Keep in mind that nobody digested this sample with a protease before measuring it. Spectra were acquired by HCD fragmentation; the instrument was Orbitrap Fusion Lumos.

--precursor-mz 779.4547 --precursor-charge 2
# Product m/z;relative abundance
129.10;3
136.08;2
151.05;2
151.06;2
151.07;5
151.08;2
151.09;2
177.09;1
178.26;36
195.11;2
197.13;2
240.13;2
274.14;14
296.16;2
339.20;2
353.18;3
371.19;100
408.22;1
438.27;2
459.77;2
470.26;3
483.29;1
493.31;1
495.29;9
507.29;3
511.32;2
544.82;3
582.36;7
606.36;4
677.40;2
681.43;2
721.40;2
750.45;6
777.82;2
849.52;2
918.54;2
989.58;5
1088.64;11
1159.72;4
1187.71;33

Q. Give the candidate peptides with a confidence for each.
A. VPSKVAPAPAAVVPPTG
Probability: 99%
Close rivals: none close

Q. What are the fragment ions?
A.
* 177.09 = y2
* 195.11 = int(PP)
* 197.13 = b2
* 240.13 = int(APA)
* 274.14 = y3
* 296.16 = int(PPT)
* 339.20 = int(VAPA)
* 353.18 = y4-H2O
* 371.19 = y4
* 408.22 = int(PAPAA)
* 438.27 = int(PAAVV)
* 459.77 = b10++
* 470.26 = y5
* 483.29 = int(PSKVA)
* 493.31 = b5-H2O
* 495.29 = b11++
* 507.29 = int(PAPAAV)
* 511.32 = b5
* 544.82 = b12++
* 582.36 = b6
* 721.40 = y16-NH3++
* 750.45 = b8
* 918.54 = b10
* 989.58 = b11
* 1088.64 = b12
* 1159.72 = a13
* 1187.71 = b13